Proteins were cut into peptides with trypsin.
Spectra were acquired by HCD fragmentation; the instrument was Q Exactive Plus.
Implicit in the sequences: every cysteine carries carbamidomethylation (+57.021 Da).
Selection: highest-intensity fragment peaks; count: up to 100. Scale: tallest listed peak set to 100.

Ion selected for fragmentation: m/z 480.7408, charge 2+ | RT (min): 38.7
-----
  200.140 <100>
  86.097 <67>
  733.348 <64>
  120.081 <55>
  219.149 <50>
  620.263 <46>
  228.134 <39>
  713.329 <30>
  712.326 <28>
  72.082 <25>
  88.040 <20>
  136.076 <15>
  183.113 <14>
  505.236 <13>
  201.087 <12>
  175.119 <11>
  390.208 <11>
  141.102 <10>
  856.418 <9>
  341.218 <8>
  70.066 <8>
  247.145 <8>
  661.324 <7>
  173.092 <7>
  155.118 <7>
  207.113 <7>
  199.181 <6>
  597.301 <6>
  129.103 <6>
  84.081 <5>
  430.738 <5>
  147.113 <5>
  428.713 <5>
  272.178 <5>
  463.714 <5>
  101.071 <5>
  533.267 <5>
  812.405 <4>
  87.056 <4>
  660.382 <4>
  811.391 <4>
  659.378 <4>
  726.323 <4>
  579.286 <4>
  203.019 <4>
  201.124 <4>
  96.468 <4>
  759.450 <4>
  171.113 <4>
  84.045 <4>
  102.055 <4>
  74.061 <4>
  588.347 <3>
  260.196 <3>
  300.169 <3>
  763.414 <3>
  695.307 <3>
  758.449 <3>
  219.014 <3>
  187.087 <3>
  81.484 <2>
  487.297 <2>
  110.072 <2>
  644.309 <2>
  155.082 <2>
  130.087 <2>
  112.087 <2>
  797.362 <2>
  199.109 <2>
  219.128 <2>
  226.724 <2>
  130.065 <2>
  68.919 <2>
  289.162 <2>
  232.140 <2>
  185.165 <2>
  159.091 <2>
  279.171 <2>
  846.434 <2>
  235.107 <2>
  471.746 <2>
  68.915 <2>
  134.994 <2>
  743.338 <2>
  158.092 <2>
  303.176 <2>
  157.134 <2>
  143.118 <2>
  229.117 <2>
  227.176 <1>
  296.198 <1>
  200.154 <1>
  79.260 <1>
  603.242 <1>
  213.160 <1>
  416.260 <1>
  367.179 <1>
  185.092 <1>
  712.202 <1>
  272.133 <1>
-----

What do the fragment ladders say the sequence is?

The precursor, m/z 480.7408 with charge state 2+, has neutral mass 959.467 Da.

y fragments, read from the C-terminus, starting with one water and one proton (19.018):
y1 175.119: +156.101 = R
y2 289.162: +114.043 = N
y3 390.208: +101.046 = T
y4 505.236: +115.028 = D
y5 620.263: +115.027 = D
y6 733.348: +113.085 = L/I
y7 846.434: +113.086 = L/I
Last y ion to whole peptide (MH+): 114.04 = N

b-ion ladder, read starting at the N-terminus, from a single proton (1.007):
b2 228.134: +227.127 = tentatively A + R, or L/I + N, or Q + V, order unknown
b3 341.218: +113.084 = L/I

The match is the peptide NLIDDTNR. Its calculated mass is 959.467 Da. Note that the steps do not separate L from I.

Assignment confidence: 99%
Peaks accounted for: 175.119 y1, 289.162 y2, 390.208 y3, 505.236 y4, 620.263 y5, 733.348 y6, 367.179 y6++, 846.434 y7, 228.134 b2, 341.218 b3, 158.092 y1-NH3, 272.133 y2-NH3, 603.242 y5-NH3, 87.056 a1, 200.140 a2, 199.181 LI-CO internal, 201.124 ID-CO internal, 227.176 LI internal, 229.117 ID internal, 74.061 imm T, 86.097 imm L/I, 88.040 imm D, 112.087 imm R-NH3